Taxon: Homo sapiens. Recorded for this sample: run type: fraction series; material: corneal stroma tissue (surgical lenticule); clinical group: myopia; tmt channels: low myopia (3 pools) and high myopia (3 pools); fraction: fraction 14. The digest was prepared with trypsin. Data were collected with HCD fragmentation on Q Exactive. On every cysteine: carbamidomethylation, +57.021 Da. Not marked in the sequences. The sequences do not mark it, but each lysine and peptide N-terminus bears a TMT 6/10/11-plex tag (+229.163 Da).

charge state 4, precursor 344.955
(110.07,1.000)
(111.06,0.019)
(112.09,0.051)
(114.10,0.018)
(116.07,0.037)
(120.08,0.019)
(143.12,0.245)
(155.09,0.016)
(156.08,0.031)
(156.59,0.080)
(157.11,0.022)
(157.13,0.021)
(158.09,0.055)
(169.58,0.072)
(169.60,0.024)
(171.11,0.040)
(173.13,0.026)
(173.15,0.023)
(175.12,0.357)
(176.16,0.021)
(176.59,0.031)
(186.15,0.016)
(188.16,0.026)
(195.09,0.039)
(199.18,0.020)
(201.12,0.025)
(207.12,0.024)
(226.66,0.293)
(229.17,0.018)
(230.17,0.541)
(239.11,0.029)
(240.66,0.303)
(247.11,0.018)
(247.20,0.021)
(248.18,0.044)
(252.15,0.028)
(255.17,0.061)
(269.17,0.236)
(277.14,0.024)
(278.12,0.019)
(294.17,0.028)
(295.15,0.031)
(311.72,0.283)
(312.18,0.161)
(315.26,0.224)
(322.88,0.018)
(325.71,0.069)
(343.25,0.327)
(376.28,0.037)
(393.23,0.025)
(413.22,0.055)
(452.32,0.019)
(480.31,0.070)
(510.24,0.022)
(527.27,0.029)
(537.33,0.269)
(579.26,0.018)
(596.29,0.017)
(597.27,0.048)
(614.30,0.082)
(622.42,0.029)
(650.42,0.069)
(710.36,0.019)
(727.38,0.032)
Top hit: IHGILSNTHR
Certainty: 0.99
PTMs: only the fixed ones
Molecular formula: C57[13C]4H102N19[15N]O16
Backbone bonds with an ion: 9 of 9
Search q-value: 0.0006
Protein match: Plexin domain-containing protein 2 (PLXDC2, Q6UX71)
Location: 145-154
Residues whose order the peaks leave open: none
Fragment matches:
110.07 Imm-H
112.09 Imm-R-NH3
143.12 internal GI-CO
156.59 y2++
157.11 y1-H2O
158.09 y1-NH3
171.11 internal GI
173.13 internal LS-CO
175.12 y1
195.09 internal HG
201.12 internal LS
207.12 y3++
230.17 whole tag
239.11 internal TH
240.66 b2++
269.17 b3++
294.17 y2-H2O
295.15 y2-NH3
312.18 y2
315.26 a1
325.71 b4++
343.25 b1
413.22 y3
452.32 a2
480.31 b2
510.24 y4-NH3
527.27 y4
537.33 b3
596.29 y5-H2O
597.27 y5-NH3
614.30 y5
622.42 a4
650.42 b4
710.36 y6-NH3
727.38 y6